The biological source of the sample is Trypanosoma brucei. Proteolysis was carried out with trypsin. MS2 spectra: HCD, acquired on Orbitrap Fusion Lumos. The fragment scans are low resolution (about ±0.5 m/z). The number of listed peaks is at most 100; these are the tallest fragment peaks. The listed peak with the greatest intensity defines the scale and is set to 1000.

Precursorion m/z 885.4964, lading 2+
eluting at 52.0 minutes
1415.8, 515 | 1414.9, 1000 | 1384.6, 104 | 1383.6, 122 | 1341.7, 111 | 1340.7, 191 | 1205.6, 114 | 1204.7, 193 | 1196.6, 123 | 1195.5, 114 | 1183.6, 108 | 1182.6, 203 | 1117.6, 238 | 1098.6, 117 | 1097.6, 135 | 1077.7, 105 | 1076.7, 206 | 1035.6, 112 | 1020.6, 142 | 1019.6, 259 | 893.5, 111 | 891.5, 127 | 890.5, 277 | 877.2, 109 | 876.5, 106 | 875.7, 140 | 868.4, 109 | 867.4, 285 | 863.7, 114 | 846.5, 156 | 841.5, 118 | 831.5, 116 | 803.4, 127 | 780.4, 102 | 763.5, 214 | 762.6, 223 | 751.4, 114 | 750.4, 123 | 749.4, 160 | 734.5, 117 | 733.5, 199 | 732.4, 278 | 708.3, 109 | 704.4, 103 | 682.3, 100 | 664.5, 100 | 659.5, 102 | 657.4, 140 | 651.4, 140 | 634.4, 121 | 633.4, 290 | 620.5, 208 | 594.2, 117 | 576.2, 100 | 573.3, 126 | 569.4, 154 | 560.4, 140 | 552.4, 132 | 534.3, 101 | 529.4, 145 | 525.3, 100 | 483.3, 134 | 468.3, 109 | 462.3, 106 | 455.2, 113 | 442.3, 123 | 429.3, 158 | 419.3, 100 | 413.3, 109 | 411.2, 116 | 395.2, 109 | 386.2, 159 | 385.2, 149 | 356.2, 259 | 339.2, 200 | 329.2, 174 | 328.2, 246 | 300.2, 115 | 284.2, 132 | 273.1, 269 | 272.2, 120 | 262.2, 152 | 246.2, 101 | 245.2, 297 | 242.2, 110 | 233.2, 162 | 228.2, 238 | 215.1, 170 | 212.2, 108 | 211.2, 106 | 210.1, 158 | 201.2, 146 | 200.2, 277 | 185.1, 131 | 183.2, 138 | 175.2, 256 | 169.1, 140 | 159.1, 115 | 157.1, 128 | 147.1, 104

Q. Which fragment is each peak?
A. [(175.2, "y1"), (462.3, "y4"), (620.5, "y6"), (733.5, "y7"), (846.5, "y8"), (1076.7, "y10"), (1204.7, "y11"), (659.5, "y12++"), (1414.9, "y13"), (228.2, "b2"), (356.2, "b3"), (210.1, "b2-H2O"), (339.2, "b3-NH3"), (200.2, "a2"), (328.2, "a3"), (734.5, "y7 isotope"), (1077.7, "y10 isotope"), (1205.6, "y11 isotope"), (1415.8, "y13 isotope")]

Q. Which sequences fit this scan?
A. NLQPIQTEIIGTTSVR
How sure: confident, 99%
Other candidates: none in contention

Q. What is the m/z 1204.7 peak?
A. The m/z 1204.7 peak is y11, meaning the last 11 residues (QTEIIGTTSVR), charge 1+.

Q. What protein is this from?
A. RNA editing 3' exouridylylase MP99 (Tb10.70.3850, Q38BP2), residues 859 to 874.

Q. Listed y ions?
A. y1, y4, y6, y7, y8, y10, y11, y12 and y13.